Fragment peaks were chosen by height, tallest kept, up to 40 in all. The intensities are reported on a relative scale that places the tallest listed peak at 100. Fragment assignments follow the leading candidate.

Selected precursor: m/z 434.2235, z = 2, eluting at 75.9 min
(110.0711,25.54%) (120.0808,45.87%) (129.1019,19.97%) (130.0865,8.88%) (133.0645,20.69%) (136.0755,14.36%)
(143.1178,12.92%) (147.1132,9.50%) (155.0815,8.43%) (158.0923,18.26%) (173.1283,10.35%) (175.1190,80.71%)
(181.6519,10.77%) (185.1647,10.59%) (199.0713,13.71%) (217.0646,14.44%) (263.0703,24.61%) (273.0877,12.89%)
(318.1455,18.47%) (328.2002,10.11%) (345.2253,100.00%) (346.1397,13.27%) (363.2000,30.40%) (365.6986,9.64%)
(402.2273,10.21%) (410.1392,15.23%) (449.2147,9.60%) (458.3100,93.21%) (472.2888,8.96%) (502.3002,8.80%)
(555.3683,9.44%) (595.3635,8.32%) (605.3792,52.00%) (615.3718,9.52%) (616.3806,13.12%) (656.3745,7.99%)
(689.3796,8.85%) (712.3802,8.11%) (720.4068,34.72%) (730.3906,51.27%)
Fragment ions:
175.12: y1 +R
345.23: y3 +GL
458.31: y4 +L
605.38: y5 +F
720.41: y6 +D
263.07: b2 +M[Oxidation]D
410.14: b3 +F
158.09: y1-NH3
328.20: y3-NH3
199.07: b2-CH4SO
346.14: b3-CH4SO
402.23: precursor-CH4SO^2
120.08: F immonium
Leading candidate: M[Oxidation]DFLGLR, probability 0.99
Precursor mass error: +0.5 ppm | Intensity explained: 57% | Backbone bonds with an ion: 5 of 6 | Protein: DNA polymerase III subunit alpha (dnaE1, P9WNT7) | Location: 586-592 | Taxon: Mycobacterium tuberculosis | Stretches of unproven order: G5-L6

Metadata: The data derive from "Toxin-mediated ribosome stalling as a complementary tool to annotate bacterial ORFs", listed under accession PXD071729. Taxon: Mycobacterium tuberculosis H37Rv. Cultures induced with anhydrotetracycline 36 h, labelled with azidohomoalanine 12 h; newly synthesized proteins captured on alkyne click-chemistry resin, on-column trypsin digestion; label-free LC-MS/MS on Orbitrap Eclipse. The protease used was trypsin. The instrument used was Orbitrap Eclipse.